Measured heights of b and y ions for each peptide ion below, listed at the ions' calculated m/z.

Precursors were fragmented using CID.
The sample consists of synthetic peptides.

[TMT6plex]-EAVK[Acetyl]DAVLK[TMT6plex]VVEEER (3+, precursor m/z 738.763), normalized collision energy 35
304.162 190 y2
331.161 30 y5++
359.213 70 b1
430.250 60 b2
433.204 90 y3
443.248 40 b6++
529.318 100 b3
559.324 50 y7++
562.247 30 y4
615.866 40 y8++
661.315 50 y5
665.401 30 y9++
699.424 80 b4
700.919 999 y10++
727.953 190 b9++
758.433 20 y11++
760.384 80 y6
777.487 200 b10++
814.451 559 b5
827.021 220 b11++
843.485 60 y12++
885.488 60 b6
891.542 350 b12++
893.020 170 y13++
928.538 200 y14++
956.064 629 b13++
984.556 120 b7
1020.585 200 b14++
1097.640 50 b8
1117.641 40 y7
1230.725 30 y8

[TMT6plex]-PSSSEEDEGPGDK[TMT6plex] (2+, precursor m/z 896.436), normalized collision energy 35
376.276 899 y1
414.255 20 b2
416.224 30 y6++
473.738 120 y7++
491.303 60 y2
501.287 50 b3
538.259 30 y8++
548.324 30 y3
588.319 60 b4
602.780 90 y9++
645.377 310 y4
646.296 170 y10++
689.812 70 y11++
702.398 759 y5
717.362 210 b5
733.328 40 y12++
831.441 789 y6
846.404 430 b6
946.468 170 y7
961.431 999 b7
1075.510 160 y8
1090.474 529 b8
1147.495 190 b9
1204.553 70 y9
1244.548 30 b10
1291.585 40 y10
1301.569 40 b11
1378.617 30 y11
1416.596 549 b12

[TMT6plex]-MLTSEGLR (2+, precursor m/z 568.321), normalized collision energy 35
175.119 210 y1
288.203 10 y2
345.224 969 y3
361.211 360 b1
474.295 290 b2
561.299 80 y5
575.342 190 b3
662.374 480 b4
775.431 529 y7
791.417 999 b5
848.439 679 b6
961.523 410 b7

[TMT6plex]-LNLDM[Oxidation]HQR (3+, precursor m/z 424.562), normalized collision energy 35
175.119 125 y1
220.622 166 y3++
294.140 999 y4++
303.178 333 y2
343.254 83 b1
351.653 83 y5++
408.195 125 y6++
440.236 333 y3
457.297 291 b2
485.255 208 b6++
549.284 166 b7++
570.381 208 b3
587.272 166 y4
685.408 958 b4
702.299 83 y5
832.444 42 b5

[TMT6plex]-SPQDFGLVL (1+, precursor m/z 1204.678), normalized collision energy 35
542.314 40 b3
657.341 639 b4
804.409 180 b5
861.430 190 b6
888.483 170 y8
974.514 699 b7
1073.583 999 b8

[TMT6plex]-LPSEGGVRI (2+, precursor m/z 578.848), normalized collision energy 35
315.682 220 y6++
343.254 470 b1
501.314 340 y5
513.301 280 b8++
527.339 30 b3
630.357 10 y6
656.382 290 b4
713.403 20 b5
717.389 20 y7
770.425 100 b6
814.442 999 y8
869.493 100 b7

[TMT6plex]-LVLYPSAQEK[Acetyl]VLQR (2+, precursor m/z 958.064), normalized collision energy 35
343.254 150 b1
416.262 10 y3
442.323 310 b2
515.330 10 y4
555.407 480 b3
599.333 10 y10++
685.436 80 y5
718.470 440 b4
814.478 20 y6
815.523 10 b5
902.555 20 b6
942.537 20 y7
973.592 20 b7
1013.574 30 y8
1100.606 60 y9
1101.651 50 b8
1197.659 999 y10
1230.693 40 b9
1360.722 340 y11
1400.799 20 b10
1473.806 230 y12
1499.867 30 b11
1572.874 160 y13
1612.951 10 b12
1741.010 20 b13

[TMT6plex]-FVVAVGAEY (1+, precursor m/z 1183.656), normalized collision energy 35
377.239 150 b1
476.307 370 b2
575.375 589 b3
646.413 909 b4
745.481 889 b5
802.502 480 b6
873.540 609 b7
1002.582 999 b8

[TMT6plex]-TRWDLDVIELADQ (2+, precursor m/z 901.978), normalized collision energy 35
446.225 10 y4
508.772 130 b6++
558.306 50 b7++
575.267 10 y5
614.848 40 b8++
673.398 10 b3
679.369 360 b9++
735.911 260 b10++
736.873 50 y12++
771.430 250 b11++
787.420 20 y7
788.425 100 b4
828.943 999 b12++
1015.531 10 y9
1016.536 110 b6
1115.605 50 b7
1228.689 60 b8
1357.731 40 b9
1470.815 20 b10
1541.853 20 b11
1656.879 10 b12

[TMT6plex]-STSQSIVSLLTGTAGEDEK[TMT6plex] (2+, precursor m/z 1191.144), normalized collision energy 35
376.276 210 y1
418.250 40 b2
505.282 679 b3
568.785 20 y9++
620.345 210 y3
625.327 20 y10++
633.341 200 b4
720.373 340 b5
725.385 20 y12++
749.388 40 y4
774.920 20 y13++
806.409 370 y5
831.462 30 y14++
833.457 609 b6
874.978 20 y15++
877.446 250 y6
932.525 869 b7
939.007 10 y16++
978.494 190 y7
982.523 20 y17++
1019.557 440 b8
1033.047 20 y18++
1035.516 629 y8
1132.641 290 b9
1136.563 999 y9
1245.725 549 b10
1249.647 689 y10
1346.773 330 b11
1362.731 280 y11
1403.794 80 b12
1449.763 809 y12
1504.842 130 b13
1548.832 470 y13
1575.879 120 b14
1632.901 30 b15
1661.916 100 y14
1748.948 170 y15
1761.943 100 b16
1876.970 360 b17
1964.039 60 y17

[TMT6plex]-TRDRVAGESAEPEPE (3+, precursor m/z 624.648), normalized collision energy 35
245.113 120 y2
471.209 20 y4
636.847 20 b10++
701.368 260 b11++
749.894 20 b12++
814.416 999 b13++

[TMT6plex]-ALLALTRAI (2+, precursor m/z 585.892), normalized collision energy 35
230.648 189 y4++
301.207 226 b1
359.240 38 y3
414.291 264 b2
460.288 57 y4
484.826 999 b7++
520.345 283 b8++
527.375 302 b3
573.372 113 y5
598.413 339 b4
644.409 283 y6
711.497 415 b5
757.493 283 y7
812.544 170 b6
870.577 302 y8

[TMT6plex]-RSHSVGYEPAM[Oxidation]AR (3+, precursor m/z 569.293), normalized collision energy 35
398.735 666 b5++
427.197 666 y7++
508.777 666 b7++
561.281 999 y5
573.299 999 b8++
657.344 333 b10++
730.861 333 b11++